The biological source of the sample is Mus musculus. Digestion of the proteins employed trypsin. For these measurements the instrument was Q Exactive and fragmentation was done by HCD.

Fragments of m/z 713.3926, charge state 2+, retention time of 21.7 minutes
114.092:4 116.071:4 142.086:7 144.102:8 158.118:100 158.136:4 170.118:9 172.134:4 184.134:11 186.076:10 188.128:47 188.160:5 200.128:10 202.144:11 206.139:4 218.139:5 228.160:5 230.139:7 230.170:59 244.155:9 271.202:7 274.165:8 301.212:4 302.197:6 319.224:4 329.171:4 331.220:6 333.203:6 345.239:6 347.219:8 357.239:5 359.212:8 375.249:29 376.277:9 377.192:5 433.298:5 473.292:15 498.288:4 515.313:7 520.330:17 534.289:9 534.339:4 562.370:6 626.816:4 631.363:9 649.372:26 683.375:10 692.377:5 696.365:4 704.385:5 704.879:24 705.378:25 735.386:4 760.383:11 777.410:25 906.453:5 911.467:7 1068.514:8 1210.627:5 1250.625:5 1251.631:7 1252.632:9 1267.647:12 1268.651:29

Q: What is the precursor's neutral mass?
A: Neutral mass: 1424.771 Da; formula: (m/z − 1.00728) × 2.

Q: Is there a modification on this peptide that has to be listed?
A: Yes, the following: a TMT 6/10/11-plex tag on the N-terminus and a TMT 6/10/11-plex tag on K8.

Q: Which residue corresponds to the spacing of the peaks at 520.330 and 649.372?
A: The interval measures 129.042 and matches glutamate (E), residue mass 129.043.

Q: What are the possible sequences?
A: (+229.16)-ERFDESGK(+229.16)
Match probability: 99%
Also possible: none found

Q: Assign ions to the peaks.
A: 376.277 is y1, 433.298 is y2, 520.330 is y3, 649.372 is y4, 911.467 is y6, 534.289 is y7++, 359.212 is b1, 515.313 is b2, 777.410 is b4, 906.453 is b5, 631.363 is y4-H2O, 498.288 is b2-NH3, 760.383 is b4-NH3, 331.220 is a1, 704.385 is prec-H2O++, 704.879 is prec-NH3++, 230.170 is tag ion, 705.378 is prec-NH3++ iso1

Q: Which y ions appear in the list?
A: y1, y2, y3, y4, y6 and y7.

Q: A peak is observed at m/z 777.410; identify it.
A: m/z 777.410 is labelled b4, which refers to the first 4 residues (ERFD), charge 1+.

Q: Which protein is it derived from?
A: Tubulin polymerization-promoting protein family member 2 (Tppp2, Q0P5Y3), residues 132 to 139 (shared; other genes: 1).

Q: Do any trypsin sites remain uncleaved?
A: Yes, 1: after R2.